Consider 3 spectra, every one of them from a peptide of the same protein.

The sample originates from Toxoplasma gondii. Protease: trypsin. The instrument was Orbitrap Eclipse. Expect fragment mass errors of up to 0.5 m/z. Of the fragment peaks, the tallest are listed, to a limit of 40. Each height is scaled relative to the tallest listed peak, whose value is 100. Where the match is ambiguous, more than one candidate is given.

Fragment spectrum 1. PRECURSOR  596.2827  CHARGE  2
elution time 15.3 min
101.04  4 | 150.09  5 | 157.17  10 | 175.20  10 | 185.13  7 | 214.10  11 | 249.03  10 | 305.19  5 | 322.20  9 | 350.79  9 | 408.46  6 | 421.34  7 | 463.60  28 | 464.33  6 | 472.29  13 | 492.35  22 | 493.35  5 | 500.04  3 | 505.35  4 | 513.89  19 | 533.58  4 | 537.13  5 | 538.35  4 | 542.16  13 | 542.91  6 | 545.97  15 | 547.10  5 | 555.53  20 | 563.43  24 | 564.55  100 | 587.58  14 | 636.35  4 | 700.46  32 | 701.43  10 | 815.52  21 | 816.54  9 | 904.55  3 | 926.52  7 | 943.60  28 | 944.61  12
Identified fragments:
- 700.46: y6
- 943.60: y8
- 563.43: y5
- 492.35: y4 or b4
- 815.52: y7
- 545.97: y9++
- 587.58: p-H2O++
- 472.29: y8++
- 944.61: y8 iso1
- 157.17: y1-H2O
- 175.20: y1
- 249.03: b2
- 701.43: y6 iso1
- 350.79: y6++ or b6++
- 322.20: y2
- 816.54: y7 iso1
- 926.52: y8-NH3
- 421.34: y3
- 464.33: a4
- 408.46: y7++
- 305.19: y2-NH3
Rank 1: TM[+15.9949]QDHAAVFR, 99%

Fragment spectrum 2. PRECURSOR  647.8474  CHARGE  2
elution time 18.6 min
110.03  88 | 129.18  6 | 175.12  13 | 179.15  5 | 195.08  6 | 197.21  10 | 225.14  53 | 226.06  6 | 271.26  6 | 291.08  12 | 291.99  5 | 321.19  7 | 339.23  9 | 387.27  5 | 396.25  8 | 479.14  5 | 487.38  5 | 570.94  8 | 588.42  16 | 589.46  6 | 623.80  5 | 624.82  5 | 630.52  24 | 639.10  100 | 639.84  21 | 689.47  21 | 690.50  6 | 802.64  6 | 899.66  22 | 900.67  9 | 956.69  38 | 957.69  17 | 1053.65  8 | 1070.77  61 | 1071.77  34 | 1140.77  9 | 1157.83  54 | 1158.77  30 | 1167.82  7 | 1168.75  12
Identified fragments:
- 639.10: p-H2O++
- 1070.77: y10
- 1157.83: y11
- 225.14: b2
- 956.69: y9
- 1071.77: y10 iso1
- 1158.77: y11 iso1
- 899.66: y8
- 689.47: y6
- 957.69: y9 iso1
- 588.42: y5
- 175.12: y1
- 197.21: a2
- 900.67: y8 iso1
- 339.23: b3
- 1140.77: y11-NH3
- 396.25: b4
- 1053.65: y10-NH3
- 321.19: b3-H2O
- 802.64: y7
- 271.26: y2-NH3
- 487.38: y4
- 479.14: y9++
Rank 1: HSNGPLTTAQIR, 99%

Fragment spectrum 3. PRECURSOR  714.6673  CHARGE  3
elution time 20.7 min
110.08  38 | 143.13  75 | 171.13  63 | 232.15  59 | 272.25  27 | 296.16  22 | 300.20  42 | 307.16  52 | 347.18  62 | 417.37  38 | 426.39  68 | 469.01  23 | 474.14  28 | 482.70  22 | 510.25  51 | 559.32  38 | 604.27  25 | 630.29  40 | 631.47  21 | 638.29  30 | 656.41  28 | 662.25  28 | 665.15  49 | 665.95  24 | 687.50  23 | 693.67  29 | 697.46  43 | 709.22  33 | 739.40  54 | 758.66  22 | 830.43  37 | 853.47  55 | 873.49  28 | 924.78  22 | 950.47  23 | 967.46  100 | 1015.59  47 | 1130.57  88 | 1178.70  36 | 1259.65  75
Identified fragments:
- 426.39: b8++
- 307.16: y2
- 1015.59: y9
- 630.29: y5
- 559.32: y4
- 110.08: H immonium
- 830.43: y7
- 1178.70: y10
- 662.25: y17+++
- 482.70: b9++
- 296.16: b3
- 758.66: y13++
- 631.47: y5 iso1
Rank 1: TGHAM[+15.9949]LHSLYGQSLAHDC[+57.0215]K, 99%

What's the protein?
Succinate dehydrogenase [ubiquinone] flavoprotein subunit, mitochondrial (TGME49_215590, A0A125YI83).

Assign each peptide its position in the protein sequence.
TGHAMLHSLYGQSLAHDCK (208-226), HSNGPLTTAQIR (521-532), TMQDHAAVFR (538-547).

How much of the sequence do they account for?
The sequence coverage is 41 of 669 residues, equal to 6%.